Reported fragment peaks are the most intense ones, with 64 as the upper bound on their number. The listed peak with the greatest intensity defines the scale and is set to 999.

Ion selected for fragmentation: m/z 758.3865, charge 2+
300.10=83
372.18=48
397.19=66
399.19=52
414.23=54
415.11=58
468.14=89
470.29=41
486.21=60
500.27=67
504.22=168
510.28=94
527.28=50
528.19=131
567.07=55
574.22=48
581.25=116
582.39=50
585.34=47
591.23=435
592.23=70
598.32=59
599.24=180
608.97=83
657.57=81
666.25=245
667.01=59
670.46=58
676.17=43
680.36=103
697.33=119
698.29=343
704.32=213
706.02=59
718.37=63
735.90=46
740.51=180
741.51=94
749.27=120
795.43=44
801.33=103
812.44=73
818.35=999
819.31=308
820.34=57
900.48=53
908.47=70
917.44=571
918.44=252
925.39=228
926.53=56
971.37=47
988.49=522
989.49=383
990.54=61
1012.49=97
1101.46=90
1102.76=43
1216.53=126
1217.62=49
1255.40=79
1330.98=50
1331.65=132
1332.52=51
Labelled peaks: 300.10 b3; 372.18 y3-18; 397.19 b4-18; 415.11 b4; 486.21 y4-18; 500.27 a5; 504.22 y4; 510.28 b5-18; 528.19 b5; 574.22 y5-17; 581.25 b6-18; 582.39 b6-18 isotope; 591.23 y5; 592.23 y5 isotope; 599.24 b6; 608.97 y11(2+); 666.25 y12(2+); 680.36 b7-18; 698.29 b7; 704.32 y6; 749.27 parent-18(2+); 795.43 b8-17; 801.33 y7-17; 812.44 b8; 818.35 y7; 819.31 y7 isotope; 900.48 y8-17; 908.47 b9-17; 917.44 y8; 918.44 y8 isotope; 925.39 b9; 926.53 b9 isotope; 971.37 y9-17; 988.49 y9; 989.49 y9 isotope; 1012.49 b10; 1101.46 y10; 1216.53 y11; 1217.62 y11 isotope; 1331.65 y12; 1332.52 y12 isotope
Sequence: AIDN(deam)LAVNLSNENK
Confidence: very likely, 95%
Molecular formula: C63H106N18O25
Monoisotopic mass: 1514.7577 Da
Intensity explained: 82%
Observed mass: 1514.758 Da

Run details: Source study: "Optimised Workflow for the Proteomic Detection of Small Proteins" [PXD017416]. Sample details: organism: Bacillus subtilis; strain: 168 trp+; material: cells; extract: Arg-C digest; method: LTQ Orbitrap Elite, CID. Fragment ions were generated by CID. Low-resolution MS/MS; allow 0.5 m/z on fragment masses.